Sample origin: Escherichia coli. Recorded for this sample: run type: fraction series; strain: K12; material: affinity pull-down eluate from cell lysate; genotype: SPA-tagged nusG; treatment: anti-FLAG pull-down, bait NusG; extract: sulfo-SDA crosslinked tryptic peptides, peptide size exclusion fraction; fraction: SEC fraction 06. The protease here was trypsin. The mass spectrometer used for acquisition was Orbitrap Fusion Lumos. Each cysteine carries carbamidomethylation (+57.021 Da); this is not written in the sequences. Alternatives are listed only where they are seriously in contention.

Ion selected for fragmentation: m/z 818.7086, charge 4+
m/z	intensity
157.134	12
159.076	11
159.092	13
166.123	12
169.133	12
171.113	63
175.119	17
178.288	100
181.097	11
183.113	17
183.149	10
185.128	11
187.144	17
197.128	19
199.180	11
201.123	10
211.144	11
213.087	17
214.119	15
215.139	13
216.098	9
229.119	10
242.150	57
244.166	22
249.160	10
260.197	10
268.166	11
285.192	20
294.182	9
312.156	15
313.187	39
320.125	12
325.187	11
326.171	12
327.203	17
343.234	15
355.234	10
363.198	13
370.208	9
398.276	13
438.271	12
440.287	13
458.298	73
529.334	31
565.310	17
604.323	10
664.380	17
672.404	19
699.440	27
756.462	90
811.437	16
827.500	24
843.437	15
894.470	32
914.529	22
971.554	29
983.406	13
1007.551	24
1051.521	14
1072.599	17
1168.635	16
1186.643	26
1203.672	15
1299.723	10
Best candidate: VAAALGATLLLEHCKPDVIINTGSAGGLAPTLK (prob. 90%)
Elemental formula: C145H247N39O44S
Calculated mass: 3270.8010 Da
Mass error: +1.3 ppm
Cleavages seen: 14 of 32
From protein: 5'-methylthioadenosine/S-adenosylhomocysteine nucleosidase (mtnN, P0AF14)
Neutral mass: 3270.805 Da
Marked peaks: y8 = 756.462, y4 = 458.298, b2 = 171.113, b3 = 242.150, b4 = 313.187, y5 = 529.334, y11 = 971.554, y7 = 699.440, y13 = 1186.643, y9 = 827.500, y10 = 914.529, a4 = 285.192, TL-H2O internal = 197.128, TL-CO internal = 187.144, y12 = 1072.599, PD internal = 213.087, AAAL internal = 327.203, y13-H2O = 1168.635, y3-H2O = 343.234, AAA internal = 214.119, PDV internal = 312.156, TL internal = 215.139, y4-H2O = 440.287, AL-CO internal = 157.134, AL internal = 185.128, TG internal = 159.076, y14 = 1299.723, y2 = 260.197, NT internal = 216.098